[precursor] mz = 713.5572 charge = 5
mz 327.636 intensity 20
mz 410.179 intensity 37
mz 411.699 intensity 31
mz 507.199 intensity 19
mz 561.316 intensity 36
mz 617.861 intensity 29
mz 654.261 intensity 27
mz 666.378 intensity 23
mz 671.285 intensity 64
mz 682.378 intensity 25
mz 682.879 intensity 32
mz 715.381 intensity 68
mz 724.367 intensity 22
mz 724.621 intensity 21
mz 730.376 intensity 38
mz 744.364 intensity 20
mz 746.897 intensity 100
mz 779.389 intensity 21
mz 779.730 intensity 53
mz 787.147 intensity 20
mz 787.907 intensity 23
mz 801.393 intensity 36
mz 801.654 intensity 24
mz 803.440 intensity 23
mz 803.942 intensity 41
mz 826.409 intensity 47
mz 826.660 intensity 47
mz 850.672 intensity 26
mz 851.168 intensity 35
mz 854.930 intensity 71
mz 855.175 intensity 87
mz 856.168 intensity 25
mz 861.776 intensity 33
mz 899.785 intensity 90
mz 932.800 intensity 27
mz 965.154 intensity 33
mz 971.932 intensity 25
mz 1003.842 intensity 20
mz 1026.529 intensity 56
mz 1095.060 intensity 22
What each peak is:
m/z 666.378: y6
m/z 561.316: y10 2+
m/z 617.861: y11 2+
m/z 682.378: y12 2+
m/z 746.897: y13 2+
m/z 803.440: y14 2+
m/z 1026.529: y20 2+
m/z 1095.060: y21 2+
m/z 730.376: y21 3+
m/z 779.389: y22 3+
m/z 899.785: y25 3+
m/z 932.800: y26 3+
m/z 965.154: y27 3+
m/z 671.285: b6
m/z 654.261: b6-NH3
m/z 327.636: b6-NH3 2+
m/z 410.179: internal NTGH
m/z 682.879: y12 2+ M+1
m/z 779.730: y22 3+ M+1
m/z 803.942: y14 2+ M+1
Interpretation: FNTGHNPVDFVFHGGSGSTLEEIREGISYGVIK
How sure: probable, 90%
Close rivals: none close
Molecular formula: C160H239N43O50
Calculated monoisotopic mass: 3562.7481 Da
Mass error: +0.4 ppm
Backbone bonds with an ion: 12 of 32
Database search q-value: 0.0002
Observed mass: 3562.750 Da
Stretches of unproven order: F1-N6, D9-V11, G14-T19, R24-I27, S28-K33

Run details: In terms of species, the sample is from Flavobacterium sp. F52. Whole-cell proteomics of Flavobacterium strains grown on xyloglucan versus glucose as sole carbon source to identify the machinery for xyloglucan utilisation. Triplicate cultures were compared by label-free quantification, revealing an induced polysaccharide utilisation locus (XyGUL). Experimental condition: material: whole cells; medium: minimal A medium with glucose. Protease for the digest: trypsin. Mass spectrometer: Orbitrap Fusion.